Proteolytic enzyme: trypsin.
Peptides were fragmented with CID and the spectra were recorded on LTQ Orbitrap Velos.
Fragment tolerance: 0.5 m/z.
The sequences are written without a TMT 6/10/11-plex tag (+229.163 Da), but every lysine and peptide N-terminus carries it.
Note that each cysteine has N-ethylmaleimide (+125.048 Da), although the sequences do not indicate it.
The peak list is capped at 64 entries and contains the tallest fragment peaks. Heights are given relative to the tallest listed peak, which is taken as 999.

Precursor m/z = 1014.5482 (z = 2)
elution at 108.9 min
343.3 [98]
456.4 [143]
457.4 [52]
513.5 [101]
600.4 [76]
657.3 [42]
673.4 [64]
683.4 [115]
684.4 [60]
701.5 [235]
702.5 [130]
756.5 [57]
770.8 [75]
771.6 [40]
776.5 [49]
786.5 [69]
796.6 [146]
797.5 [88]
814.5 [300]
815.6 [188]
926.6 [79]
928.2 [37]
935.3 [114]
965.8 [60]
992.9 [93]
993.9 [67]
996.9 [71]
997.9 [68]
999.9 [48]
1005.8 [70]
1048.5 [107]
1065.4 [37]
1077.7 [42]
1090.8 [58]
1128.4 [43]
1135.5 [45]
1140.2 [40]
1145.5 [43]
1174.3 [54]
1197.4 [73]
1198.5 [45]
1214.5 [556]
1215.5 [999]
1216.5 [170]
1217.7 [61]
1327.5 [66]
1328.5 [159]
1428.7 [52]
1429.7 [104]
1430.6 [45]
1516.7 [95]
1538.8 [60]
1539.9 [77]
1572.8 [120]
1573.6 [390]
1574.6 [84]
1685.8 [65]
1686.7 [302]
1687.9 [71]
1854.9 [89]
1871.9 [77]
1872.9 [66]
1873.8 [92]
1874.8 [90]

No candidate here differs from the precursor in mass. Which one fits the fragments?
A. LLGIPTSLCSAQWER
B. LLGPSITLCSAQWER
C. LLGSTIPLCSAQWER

(C)
Matched b and y ions stand at 9 for A, 8 for B and 14 for C.

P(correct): 99%
Explained peaks: 1214.5 -> y9, 814.5 -> b6, 701.5 -> b5, 815.6 -> b6 M+1, 796.6 -> b6-18, 456.4 -> b2, 702.5 -> b5 M+1, 1572.8 -> y13, 683.4 -> b5-18, 513.5 -> b3, 343.3 -> b1, 797.5 -> b6-18 M+1, 786.5 -> a6, 1327.5 -> y10, 1685.8 -> y14, 673.4 -> a5, 1538.8 -> b12, 1428.7 -> y11, 457.4 -> b2 M+1, 776.5 -> y6